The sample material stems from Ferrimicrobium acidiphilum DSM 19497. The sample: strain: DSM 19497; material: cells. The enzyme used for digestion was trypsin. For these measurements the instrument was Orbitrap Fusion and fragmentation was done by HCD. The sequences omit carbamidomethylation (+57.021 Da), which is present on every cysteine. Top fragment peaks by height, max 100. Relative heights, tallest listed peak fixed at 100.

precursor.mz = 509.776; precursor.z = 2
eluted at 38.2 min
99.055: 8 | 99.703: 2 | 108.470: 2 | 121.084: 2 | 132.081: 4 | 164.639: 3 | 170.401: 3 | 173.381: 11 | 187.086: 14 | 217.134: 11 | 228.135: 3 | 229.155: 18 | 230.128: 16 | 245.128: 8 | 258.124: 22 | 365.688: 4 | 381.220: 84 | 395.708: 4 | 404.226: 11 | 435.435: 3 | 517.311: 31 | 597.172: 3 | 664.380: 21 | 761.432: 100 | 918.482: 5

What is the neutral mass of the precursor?
That works out to 1017.537 Da: (m/z − 1.00728) × 2.

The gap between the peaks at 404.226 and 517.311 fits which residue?
Observed difference: 113.085. Matching residue: leucine or isoleucine (L/I). Residue mass: 113.084.

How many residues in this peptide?
Length: 9 residues.

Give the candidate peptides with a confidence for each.
AWPFLTGAR (almost certain, 99%)

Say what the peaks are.
* 404.226 = y4
* 517.311 = y5
* 664.380 = y6
* 761.432 = y7
* 381.220 = y7++
* 258.124 = b2
* 230.128 = a2
* 217.134 = int PF-CO
* 245.128 = int PF

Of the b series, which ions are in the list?
b2.

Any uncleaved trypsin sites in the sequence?
None were missed.

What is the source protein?
Homoserine kinase (thrB2, A0A0D8FRP6), residues 9 to 17.

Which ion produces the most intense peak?
m/z 761.432 is labelled y7, which refers to the last 7 residues (PFLTGAR), charge 1+.